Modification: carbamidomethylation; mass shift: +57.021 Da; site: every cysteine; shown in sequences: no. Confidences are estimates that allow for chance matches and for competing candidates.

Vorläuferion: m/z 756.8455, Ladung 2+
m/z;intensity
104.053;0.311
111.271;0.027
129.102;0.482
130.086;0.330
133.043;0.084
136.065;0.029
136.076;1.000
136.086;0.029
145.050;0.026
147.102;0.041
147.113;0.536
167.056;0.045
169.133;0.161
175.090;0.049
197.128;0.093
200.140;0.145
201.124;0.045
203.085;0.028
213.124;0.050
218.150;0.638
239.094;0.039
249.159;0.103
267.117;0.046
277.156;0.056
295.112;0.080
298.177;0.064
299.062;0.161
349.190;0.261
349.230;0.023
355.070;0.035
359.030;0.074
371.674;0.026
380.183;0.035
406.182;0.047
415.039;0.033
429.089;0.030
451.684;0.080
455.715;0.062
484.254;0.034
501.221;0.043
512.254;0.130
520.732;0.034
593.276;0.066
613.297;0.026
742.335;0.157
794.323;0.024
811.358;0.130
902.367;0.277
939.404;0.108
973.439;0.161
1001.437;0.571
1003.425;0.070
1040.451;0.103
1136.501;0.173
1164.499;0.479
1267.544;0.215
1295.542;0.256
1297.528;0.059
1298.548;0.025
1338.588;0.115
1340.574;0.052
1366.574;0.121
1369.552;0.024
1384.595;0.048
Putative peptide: [Acetyl]-AVDREECVYMAK [0.99]
Calculated monoisotopic mass: 1511.6749 Da
Protein's organism: Chlamydomonas reinhardtii
Residues whose order the peaks leave open: A1-V2
Peak annotations: 104.05 (imm(M)) | 129.10 (y1-H2O) | 130.09 (y1-NH3) | 133.04 (imm(C(cam))) | 136.08 (imm(Y)) | 147.11 (y1) | 175.09 (MA-CO internal) | 200.14 (y2-H2O) | 201.12 (y2-NH3) | 203.09 (MA internal) | 213.12 (b2) | 218.15 (y2) | 267.12 (YM-CO internal) | 295.11 (YM internal) | 349.19 (y3) | 371.67 (b6^2) | 451.68 (b7^2) | 484.25 (b4) | 501.22 (b8^2) | 512.25 (y4) | 593.28 (y9^2) | 613.30 (b5) | 742.34 (b6) | 902.37 (b7) | 973.44 (a8) | 1001.44 (b8) | 1136.50 (a9) | 1164.50 (b9) | 1267.54 (a10) | 1295.54 (b10) | 1338.59 (a11) | 1366.57 (b11)

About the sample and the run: In terms of species, the sample is from Chlamydomonas reinhardtii. Cilia isolated by pH shock deciliation and sucrose gradient; RIPA lysis, acetone precipitation, reduction/alkylation, trypsin digestion in SDC; nano-LC C18 (EASY-nLC1200) on Q Exactive HF-X, DDA top 20 HCD; label-free quantification. The sample: strain: 21gr (CC-1690, mt+); genotype: wild type; material: cilia. Proteolytic enzyme: trypsin. Ion dissociation was performed by HCD.